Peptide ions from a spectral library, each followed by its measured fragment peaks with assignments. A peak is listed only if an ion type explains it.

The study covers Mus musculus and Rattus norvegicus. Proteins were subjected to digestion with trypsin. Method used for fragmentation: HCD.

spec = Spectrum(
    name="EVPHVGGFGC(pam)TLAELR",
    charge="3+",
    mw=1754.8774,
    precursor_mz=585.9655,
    masses=[110.071, 120.081, 175.119, 201.123, 229.119, 235.119, 271.177, 288.202, 334.187, 417.245, 445.219, 488.282, 544.290, 601.368, 658.326, 702.412, 764.392, 805.391, 862.419, 876.462, 880.429, 933.481, 1137.515, 1194.599, 1293.660],
    heights=[1171, 3557, 2115, 4866, 991, 2817, 593, 4221, 712, 2283, 925, 10000, 640, 6240, 1925, 5854, 836, 1021, 2245, 914, 1354, 814, 726, 638, 715],
    ion=["immonium H", "immonium F", "y1", "a2", "b2", "internal-PH", "y2-NH3", "y2", "internal-VPH", "y3", "b4-H2O", "y4", "b5-H2O", "y5", "b7-H2O", "y6", "y14^2+", "b8-H2O", "b9-H2O", "y7", "b9", "y8", "b11-H2O", "y11", "y12"]
)
Confidence in the match: 0.90

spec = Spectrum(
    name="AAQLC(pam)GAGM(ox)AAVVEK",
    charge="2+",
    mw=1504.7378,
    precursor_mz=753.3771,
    masses=[101.071, 129.102, 130.086, 143.082, 147.113, 258.144, 271.139, 375.221, 384.221, 474.297, 673.335, 756.422, 820.415, 884.474, 891.453, 948.479, 1058.540, 1122.520, 1235.609],
    heights=[7528, 10000, 1792, 2542, 3021, 1053, 8190, 2385, 1477, 1058, 1088, 1444, 2064, 2718, 1177, 5318, 3433, 4377, 1778],
    ion=["immonium Q", "y1-H2O", "y1-NH3", "b2", "y1", "y2-H2O", "b3", "y3", "b4", "y4", "y13-H2O^2+", "y8-CH4SO", "y8", "y10-CH4SO", "y9", "y10", "y11-CH4SO", "y11", "y12"]
)
Confidence in the match: 0.90

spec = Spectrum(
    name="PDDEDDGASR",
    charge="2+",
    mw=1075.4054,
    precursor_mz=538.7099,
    masses=[158.092, 175.119, 185.091, 213.086, 262.151, 328.113, 333.189, 390.208, 457.155, 505.235, 572.182, 620.261, 731.295, 749.302, 864.329, 961.344, 979.356],
    heights=[507, 3110, 3397, 3174, 533, 2576, 434, 4995, 632, 3053, 745, 3099, 546, 2938, 6514, 825, 10000],
    ion=["y1-NH3", "y1", "a2", "b2", "y2", "b3", "y3", "y4", "b4", "y5", "b5", "y6", "y7-H2O", "y7", "y8", "y9-H2O", "y9"]
)
Confidence in the match: 0.99